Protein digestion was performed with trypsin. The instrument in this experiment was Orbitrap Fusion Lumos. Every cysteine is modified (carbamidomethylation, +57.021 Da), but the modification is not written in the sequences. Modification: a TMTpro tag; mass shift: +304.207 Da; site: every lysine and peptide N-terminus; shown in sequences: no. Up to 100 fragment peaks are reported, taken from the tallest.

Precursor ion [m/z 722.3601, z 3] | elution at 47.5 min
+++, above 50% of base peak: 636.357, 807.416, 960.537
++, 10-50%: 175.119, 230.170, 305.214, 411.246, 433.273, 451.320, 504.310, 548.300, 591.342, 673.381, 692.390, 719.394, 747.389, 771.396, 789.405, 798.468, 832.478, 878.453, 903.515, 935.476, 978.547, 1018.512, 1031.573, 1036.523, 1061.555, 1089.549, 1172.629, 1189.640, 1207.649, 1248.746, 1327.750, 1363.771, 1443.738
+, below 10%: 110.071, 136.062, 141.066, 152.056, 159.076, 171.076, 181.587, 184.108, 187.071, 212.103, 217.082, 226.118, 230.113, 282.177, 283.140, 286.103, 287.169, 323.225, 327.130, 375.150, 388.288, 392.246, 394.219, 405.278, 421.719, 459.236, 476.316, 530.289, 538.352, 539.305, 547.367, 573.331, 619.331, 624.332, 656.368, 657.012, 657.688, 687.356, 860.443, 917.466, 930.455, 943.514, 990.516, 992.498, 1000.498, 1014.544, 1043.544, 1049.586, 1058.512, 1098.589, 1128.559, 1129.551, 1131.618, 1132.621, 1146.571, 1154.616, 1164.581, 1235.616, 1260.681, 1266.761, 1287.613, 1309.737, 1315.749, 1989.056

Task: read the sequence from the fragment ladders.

Charge 3+ and m/z 722.3601 put the neutral mass of the precursor at 2164.058 Da.

Starting from water plus a proton (19.018), the y series reads from the C-terminus:
y1 175.119: +156.101 = R
y3 411.246: +236.127 = possibly H + V
y4 539.305: +128.059 = Q
y5 636.357: +97.052 = P
y7 930.455: +294.098 = possibly F + M(+15.99), or M + Y
y? 1058.512: +128.057 = possibly Q, or A + G
y? 1129.551: +71.039 = A
y? 1287.613: +158.062 = possibly A + S, or G + T
Beyond the last y ion, up to the whole peptide (MH+): 877.45 = residues not identified by this step

b series, reading in from the N-terminus, initial value a proton (1.007):
b1 433.273: +432.266 = Q with the terminal +304.21
b2 504.310: +71.037 = A
b3 591.342: +87.032 = S
b4 692.390: +101.048 = T
b5 807.416: +115.026 = D
b6 878.453: +71.037 = A
b7 935.476: +57.023 = G
b8 1036.523: +101.047 = T
b? 1164.581: +128.058 = possibly Q, or A + G
b? 1235.616: +71.035 = A

Joining the ladders at b 1164.581 and y 1058.512: 57.02 = G

The steps fix QASTDAGTAGA[gap 294.098]PQ[gap 236.127]R, where a mass stands for residues that they leave open.

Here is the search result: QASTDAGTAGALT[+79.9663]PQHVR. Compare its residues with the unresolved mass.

Gap 294.098 -> LT[+79.9663] (294.098)
Gap 236.127 -> HV (236.127)
Whole peptide: calculated 2164.060 Da, measured 2164.058.

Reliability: very strong, 99%
Interpreted peaks:
110.071 immonium H
141.066 int. AS-H2O
159.076 int. AS
175.119 y1
187.071 int. DA
212.103 int. AGT-H2O
217.082 int. TD
226.118 int. PQ
230.113 int. AGT
305.214 cleaved tag
375.150 int. ASTD
394.219 y3-NH3
405.278 a1
411.246 y3
433.273 b1
476.316 a2
504.310 b2
539.305 y4
573.331 b3-H2O
591.342 b3
619.331 y5-NH3
636.357 y5
692.390 b4
719.394 y6-H3PO4
789.405 b5-H2O
807.416 b5
832.478 y7-H3PO4
860.443 b6-H2O
878.453 b6
903.515 y8-H3PO4
917.466 b7-H2O
930.455 y7
935.476 b7
960.537 y9-H3PO4
1018.512 b8-H2O
1031.573 y10-H3PO4
1036.523 b8
1058.512 y9
1089.549 b9-H2O
1129.551 y10
1132.621 y11-H3PO4
1146.571 b10-H2O
1164.581 b10
1189.640 y12-H3PO4
1235.616 b11
1260.681 y13-H3PO4
1287.613 y12